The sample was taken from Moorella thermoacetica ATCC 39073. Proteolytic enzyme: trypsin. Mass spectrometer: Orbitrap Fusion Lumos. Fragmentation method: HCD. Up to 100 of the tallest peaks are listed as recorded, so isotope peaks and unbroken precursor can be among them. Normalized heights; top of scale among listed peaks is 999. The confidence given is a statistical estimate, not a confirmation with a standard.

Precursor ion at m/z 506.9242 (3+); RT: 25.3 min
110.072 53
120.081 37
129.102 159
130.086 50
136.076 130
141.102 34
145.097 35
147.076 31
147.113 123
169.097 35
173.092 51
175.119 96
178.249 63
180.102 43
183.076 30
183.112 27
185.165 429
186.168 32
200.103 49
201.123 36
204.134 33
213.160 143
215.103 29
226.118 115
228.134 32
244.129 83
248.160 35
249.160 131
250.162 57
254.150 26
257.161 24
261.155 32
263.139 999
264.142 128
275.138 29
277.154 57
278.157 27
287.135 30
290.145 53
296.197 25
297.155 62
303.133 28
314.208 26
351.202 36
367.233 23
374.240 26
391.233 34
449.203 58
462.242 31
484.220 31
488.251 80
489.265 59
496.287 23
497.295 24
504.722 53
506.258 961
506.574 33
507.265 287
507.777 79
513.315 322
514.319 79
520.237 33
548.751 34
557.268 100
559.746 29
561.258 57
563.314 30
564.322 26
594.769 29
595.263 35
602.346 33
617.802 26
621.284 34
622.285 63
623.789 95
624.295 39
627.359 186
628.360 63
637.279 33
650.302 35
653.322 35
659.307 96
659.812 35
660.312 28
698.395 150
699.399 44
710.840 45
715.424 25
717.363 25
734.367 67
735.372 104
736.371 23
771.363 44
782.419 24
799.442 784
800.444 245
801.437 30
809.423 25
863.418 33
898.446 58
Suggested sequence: LRDDGVDTSHIYK
Confidence: probable
Modifications: none | Chemical formula: C65H103N19O23 | Precursor error: +2.2 ppm | Explained intensity: 9% | Residues whose order the peaks leave open: L1-G5, T8-H10, I11-Y12
Ion assignments: 129.102 (y1-H2O), 136.076 (immonium Y), 147.113 (y1), 557.268 (b5), 110.072 (immonium H), 130.086 (y1-NH3), 771.363 (b7), 548.751 (b10(2+)), 863.418 (y7), 147.076 (y2-NH3(2+))
Apparently also in the isolation window: LVTANPGIAR (2+, m/z 506.30): 175.119 (y1), 213.160 (b2), 314.208 (b3), 513.315 (y5), 627.359 (y6), 698.395 (y7), 799.442 (y8)